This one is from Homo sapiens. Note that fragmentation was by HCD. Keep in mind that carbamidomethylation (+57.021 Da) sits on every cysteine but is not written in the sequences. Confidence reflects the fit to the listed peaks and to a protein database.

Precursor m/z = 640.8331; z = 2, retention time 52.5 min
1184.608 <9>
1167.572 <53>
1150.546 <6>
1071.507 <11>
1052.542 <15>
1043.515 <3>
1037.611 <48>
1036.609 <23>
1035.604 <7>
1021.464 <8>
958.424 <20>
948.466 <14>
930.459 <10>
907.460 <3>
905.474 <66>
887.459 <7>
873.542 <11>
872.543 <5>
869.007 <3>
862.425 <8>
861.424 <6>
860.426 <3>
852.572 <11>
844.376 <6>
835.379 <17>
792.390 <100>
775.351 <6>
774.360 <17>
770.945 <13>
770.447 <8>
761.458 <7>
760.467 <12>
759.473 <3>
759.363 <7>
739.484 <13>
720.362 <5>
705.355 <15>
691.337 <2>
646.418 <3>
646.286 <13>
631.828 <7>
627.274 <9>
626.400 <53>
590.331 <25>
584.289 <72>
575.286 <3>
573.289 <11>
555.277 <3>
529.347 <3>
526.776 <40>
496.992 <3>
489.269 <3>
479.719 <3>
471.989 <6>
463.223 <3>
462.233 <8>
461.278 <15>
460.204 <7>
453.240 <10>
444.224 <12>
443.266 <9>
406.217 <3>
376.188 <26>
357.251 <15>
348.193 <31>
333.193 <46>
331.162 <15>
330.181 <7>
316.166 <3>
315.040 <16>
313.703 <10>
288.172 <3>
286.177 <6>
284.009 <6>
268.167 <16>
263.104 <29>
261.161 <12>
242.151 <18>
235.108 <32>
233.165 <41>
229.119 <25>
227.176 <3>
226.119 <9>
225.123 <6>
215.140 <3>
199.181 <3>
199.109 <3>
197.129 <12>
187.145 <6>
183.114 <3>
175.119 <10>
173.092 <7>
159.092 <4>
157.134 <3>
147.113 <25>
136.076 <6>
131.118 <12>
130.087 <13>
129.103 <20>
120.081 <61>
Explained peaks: y1 +K 147.113, y2 +W 333.193, y3 +E 462.233, y4 +K 590.331, y5 +D 705.355, y6 +S 792.390, y7 +I 905.474, y7 2+ 453.240, y8 +F 1052.542, y8 2+ 526.776, y9 +N(deam) 1167.572, y9 2+ 584.289, b2 +IN(deam) 229.119, b3 +F 376.188, b4 +I 489.269, b6 +SD 691.337, b8 +KE 948.466, y1-H2O 129.103, y1-NH3 130.087, y2-NH3 316.166, y3-H2O 444.224, y7-H2O 887.459, y9-NH3 1150.546, y9-H2O 2+ 575.286, b8-H2O 930.459, a3 348.193, a4 461.278, precursor-H2O 2+ 631.828, int(FI-CO) 233.165, int(N(deam)F-CO) 235.108, int(FI) 261.161, int(N(deam)F) 263.104, int(SDK) 331.162, int(SDKE) 460.204, int(N(deam)FIS) 463.223, imm. F 120.081, imm. W 159.092
Best match: IN(deam)FISDKEWK
Certainty: 99%
Formula: C60H89N13O18; Calculated monoisotopic mass: 1279.6449 Da; Precursor error: +5.3 ppm; Backbone bonds with an ion: 9 of 9; Observed mass: 1279.652 Da